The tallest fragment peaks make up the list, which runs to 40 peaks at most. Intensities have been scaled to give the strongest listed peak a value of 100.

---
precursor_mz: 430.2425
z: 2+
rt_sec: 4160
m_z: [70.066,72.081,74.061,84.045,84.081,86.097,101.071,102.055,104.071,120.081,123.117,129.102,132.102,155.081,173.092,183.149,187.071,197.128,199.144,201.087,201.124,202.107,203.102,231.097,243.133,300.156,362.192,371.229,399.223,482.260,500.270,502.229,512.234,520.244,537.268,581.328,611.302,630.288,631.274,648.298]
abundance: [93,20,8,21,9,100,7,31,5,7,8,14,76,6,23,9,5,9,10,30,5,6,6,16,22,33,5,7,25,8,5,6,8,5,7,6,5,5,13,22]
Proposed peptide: AEVVVTEI
Probability correct: 98%
PTMs: none
Molecular formula: C38H66N8O14
Calculated mass: 858.4698 Da
Error: +0.7 ppm
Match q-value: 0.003
Protein's organism: Homo sapiens
Order not shown by the fragments: A1-E2, T6-E7
Identified fragments: {"72.08": "immonium V", "74.06": "immonium T", "84.05": "immonium E-H2O", "86.10": "immonium L/I", "102.06": "immonium E", "132.10": "y1", "173.09": "a2", "199.14": "internal VV", "201.09": "b2", "201.12": "internal VT", "203.10": "internal TE-CO", "231.10": "internal TE", "243.13": "y2-H2O", "300.16": "b3", "362.19": "y3", "371.23": "a4", "399.22": "b4", "581.33": "b6-H2O"}

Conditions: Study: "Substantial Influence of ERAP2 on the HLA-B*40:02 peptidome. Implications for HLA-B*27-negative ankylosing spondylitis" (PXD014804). The specimen is from Homo sapiens. Sample conditions: strain: HMy2.C1R transfected with HLA-B*40:02; material: B lymphoblastoid cells; extract: HLA class I-bound peptides (W6/32 immunoaffinity, acid elution). The workflow contained no protease digestion step. For these measurements the instrument was Q Exactive and fragmentation was done by HCD.